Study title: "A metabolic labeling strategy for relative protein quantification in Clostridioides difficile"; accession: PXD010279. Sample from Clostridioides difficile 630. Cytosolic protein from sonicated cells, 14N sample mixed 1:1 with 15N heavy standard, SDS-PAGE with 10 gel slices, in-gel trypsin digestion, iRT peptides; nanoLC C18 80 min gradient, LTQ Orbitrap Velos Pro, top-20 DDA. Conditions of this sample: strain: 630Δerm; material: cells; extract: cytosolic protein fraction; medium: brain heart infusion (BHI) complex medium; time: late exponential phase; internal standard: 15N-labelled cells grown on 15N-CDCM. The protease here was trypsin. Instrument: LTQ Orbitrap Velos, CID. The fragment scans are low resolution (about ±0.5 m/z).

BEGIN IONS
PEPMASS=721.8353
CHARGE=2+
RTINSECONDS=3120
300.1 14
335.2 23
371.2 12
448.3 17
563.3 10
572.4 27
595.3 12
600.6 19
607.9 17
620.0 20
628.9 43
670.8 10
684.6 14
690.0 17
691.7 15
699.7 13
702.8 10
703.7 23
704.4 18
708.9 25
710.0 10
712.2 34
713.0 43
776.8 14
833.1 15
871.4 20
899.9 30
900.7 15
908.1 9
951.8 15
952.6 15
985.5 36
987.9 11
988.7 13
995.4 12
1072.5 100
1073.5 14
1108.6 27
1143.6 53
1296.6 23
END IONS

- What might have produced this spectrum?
  * ADIASNM[+15.9949]EFLGMK (99%)

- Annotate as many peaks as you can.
  300.1 b3
335.2 y3
371.2 b4
448.3 y4
572.4 b6
595.3 y5
620.0 y11-H2O^2+
628.9 y11^2+
713.0 p-H2O^2+
871.4 y7
985.5 y8
995.4 b9
1072.5 y9
1073.5 y9 13C
1108.6 b10
1143.6 y10
1296.6 b12